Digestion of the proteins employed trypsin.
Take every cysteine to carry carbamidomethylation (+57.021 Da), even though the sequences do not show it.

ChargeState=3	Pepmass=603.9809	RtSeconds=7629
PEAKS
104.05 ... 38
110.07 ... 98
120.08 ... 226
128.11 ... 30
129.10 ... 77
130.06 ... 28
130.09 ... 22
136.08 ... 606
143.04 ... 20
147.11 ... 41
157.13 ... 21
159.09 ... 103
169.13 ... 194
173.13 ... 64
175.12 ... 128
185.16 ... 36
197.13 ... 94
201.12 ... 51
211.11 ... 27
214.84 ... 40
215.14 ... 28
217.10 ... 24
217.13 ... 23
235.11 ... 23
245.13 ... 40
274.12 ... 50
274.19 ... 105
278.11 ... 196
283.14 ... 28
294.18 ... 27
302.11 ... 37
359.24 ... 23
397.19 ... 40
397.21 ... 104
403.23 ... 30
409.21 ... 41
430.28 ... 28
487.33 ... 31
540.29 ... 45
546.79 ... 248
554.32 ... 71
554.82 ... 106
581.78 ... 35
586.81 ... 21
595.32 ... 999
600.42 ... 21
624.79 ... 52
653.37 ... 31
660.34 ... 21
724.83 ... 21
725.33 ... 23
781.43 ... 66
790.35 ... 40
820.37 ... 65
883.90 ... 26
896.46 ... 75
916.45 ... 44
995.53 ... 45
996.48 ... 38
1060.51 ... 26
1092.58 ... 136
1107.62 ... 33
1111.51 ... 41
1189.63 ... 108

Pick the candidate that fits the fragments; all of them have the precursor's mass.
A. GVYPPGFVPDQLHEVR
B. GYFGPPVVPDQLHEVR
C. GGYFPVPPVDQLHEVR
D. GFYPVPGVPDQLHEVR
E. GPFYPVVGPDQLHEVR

C.

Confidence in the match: 99%
Peak labels: 110.07 -> imm(H), 120.08 -> imm(F), 136.08 -> imm(Y), 169.13 -> PV-CO internal, 175.12 -> y1, 197.13 -> PV internal, 217.13 -> FP-CO internal, 245.13 -> FP internal, 274.19 -> y2, 278.11 -> b3, 294.18 -> PVP internal, 403.23 -> y3, 409.21 -> PPVD internal, 540.29 -> y4, 546.79 -> y9 2+, 586.81 -> y10-NH3 2+, 595.32 -> y10 2+, 653.37 -> y5, 781.43 -> y6, 896.46 -> y7, 995.53 -> y8, 1092.58 -> y9, 1189.63 -> y10